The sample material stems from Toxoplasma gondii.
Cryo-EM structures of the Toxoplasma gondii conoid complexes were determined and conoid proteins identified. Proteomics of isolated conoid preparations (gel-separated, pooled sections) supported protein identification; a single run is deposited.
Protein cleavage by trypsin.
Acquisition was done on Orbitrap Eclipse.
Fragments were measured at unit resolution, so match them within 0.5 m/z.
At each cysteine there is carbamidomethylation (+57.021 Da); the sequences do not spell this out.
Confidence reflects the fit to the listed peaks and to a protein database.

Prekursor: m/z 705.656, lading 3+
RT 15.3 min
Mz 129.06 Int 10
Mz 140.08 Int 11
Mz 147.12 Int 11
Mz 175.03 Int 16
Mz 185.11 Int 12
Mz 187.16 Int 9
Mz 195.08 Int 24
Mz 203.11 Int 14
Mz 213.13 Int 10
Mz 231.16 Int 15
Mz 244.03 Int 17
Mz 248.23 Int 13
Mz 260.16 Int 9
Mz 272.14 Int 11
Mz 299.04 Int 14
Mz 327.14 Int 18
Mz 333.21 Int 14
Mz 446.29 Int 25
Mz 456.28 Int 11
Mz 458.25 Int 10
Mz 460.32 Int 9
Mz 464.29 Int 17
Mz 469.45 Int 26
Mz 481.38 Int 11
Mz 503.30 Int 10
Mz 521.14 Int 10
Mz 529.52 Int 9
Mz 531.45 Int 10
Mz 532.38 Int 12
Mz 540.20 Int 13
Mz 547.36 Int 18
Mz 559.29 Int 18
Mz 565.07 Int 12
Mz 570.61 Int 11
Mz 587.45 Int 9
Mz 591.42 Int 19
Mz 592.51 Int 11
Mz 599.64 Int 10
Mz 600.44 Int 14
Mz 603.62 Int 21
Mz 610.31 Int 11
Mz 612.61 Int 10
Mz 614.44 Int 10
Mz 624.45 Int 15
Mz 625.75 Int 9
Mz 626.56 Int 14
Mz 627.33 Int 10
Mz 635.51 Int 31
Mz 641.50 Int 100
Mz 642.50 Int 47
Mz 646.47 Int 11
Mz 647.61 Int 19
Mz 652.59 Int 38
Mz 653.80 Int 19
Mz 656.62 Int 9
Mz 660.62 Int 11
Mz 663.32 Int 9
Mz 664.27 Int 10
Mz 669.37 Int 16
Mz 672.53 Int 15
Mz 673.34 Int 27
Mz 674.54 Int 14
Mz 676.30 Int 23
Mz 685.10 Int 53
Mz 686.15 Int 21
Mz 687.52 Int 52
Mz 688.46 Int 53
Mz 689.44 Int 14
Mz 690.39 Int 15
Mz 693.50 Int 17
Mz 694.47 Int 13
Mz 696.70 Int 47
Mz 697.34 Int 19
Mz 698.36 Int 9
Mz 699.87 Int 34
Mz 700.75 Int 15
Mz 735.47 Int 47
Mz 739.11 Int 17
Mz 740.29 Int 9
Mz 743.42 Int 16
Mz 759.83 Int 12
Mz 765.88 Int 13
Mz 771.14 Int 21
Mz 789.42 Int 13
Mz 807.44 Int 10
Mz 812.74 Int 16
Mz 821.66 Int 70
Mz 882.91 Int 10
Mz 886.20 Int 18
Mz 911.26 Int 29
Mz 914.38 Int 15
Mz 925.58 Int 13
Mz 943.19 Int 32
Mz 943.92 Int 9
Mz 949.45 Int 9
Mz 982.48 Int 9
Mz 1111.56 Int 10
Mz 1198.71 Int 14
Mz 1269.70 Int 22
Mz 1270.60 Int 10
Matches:
  ETGGETATVASEGM(+15.99)GSRTETK - 0.99
Modifications: oxidation on M14; Molecular formula: C82H139N25O38S; Matched intensity: 28%; Protein: Transmembrane protein (TGME49_311230, A0A125YPQ0); Residues: 3378-3398; Protein's organism: Toxoplasma gondii; Neutral mass: 2113.946 Da; Stretches of unproven order: E1-T2, G13-M14, G15-E19
What each peak is:
mz,ion
129.06,y1-H2O
147.12,y1
203.11,a2
213.13,b2-H2O
231.16,b2 or y2-NH3
248.23,y2
260.16,a3
327.14,b4-H2O
635.51,y12²⁺
669.37,b14²⁺
685.10,y13²⁺
699.87,parent-H2O³⁺
735.47,y14²⁺
771.14,y15²⁺
821.66,y16²⁺
886.20,y17²⁺
914.38,y18²⁺
925.58,y8 or b19-H2O²⁺
943.19,y19²⁺
982.48,y9
1111.56,y10
1198.71,y11
1269.70,y12
1270.60,y12 M+1